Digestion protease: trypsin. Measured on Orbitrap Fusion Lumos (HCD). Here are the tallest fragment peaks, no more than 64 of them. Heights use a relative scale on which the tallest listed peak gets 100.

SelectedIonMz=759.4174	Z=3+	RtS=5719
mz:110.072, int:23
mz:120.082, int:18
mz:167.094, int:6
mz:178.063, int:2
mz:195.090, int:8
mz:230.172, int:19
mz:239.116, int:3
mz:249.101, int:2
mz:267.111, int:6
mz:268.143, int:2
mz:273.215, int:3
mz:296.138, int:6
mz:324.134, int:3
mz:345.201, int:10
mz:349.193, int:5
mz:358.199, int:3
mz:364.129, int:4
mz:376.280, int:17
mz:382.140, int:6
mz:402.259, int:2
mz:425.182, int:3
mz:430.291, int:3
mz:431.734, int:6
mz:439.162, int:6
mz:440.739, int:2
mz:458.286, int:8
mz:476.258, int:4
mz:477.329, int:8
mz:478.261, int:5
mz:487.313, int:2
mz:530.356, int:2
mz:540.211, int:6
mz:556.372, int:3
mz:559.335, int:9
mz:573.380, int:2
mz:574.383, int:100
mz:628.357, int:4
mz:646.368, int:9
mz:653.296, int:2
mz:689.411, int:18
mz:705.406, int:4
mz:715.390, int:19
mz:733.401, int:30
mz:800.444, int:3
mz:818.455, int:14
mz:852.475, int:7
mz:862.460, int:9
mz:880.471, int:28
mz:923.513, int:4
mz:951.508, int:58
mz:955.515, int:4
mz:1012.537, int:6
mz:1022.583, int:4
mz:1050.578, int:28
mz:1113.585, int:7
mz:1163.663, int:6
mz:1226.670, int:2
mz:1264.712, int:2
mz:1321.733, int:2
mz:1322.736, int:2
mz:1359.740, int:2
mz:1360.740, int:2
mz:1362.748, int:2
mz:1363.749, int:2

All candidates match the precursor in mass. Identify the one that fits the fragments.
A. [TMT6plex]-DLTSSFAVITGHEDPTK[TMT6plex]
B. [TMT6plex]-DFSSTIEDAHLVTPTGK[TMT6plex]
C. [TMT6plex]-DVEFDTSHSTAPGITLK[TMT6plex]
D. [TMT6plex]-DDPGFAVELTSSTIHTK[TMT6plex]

Answer: A
b and y ions matched in the spectrum: 21 for A, 3 for B, 3 for C and 3 for D.

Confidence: firm
Peak identities: 376.280 = y1 | 477.329 = y2 | 574.383 = y3 | 689.411 = y4 | 818.455 = y5 | 955.515 = y6 | 478.261 = y6++ | 1012.537 = y7 | 1113.585 = y8 | 1226.670 = y9 | 345.201 = b1 | 458.286 = b2 | 559.335 = b3 | 646.368 = b4 | 733.401 = b5 | 880.471 = b6 | 951.508 = b7 | 1050.578 = b8 | 1163.663 = b9 | 1264.712 = b10 | 1321.733 = b11 | 556.372 = y3-H2O | 800.444 = y5-H2O | 628.357 = b4-H2O | 715.390 = b5-H2O | 862.460 = b6-H2O | 430.291 = a2 | 705.406 = a5 | 852.475 = a6 | 923.513 = a7 | 1022.583 = a8 | 167.094 = internal GH-CO | 195.090 = internal GH | 239.116 = internal HE-CO | 249.101 = internal HE-H2O | 267.111 = internal HE | 296.138 = internal TGH | 324.134 = internal GHE | 364.129 = internal HED-H2O | 382.140 = internal HED | 425.182 = internal TGHE | 439.162 = internal GHED | 110.072 = imm(H) | 120.082 = imm(F) | 230.172 = cleaved tag | 1322.736 = b11 isotope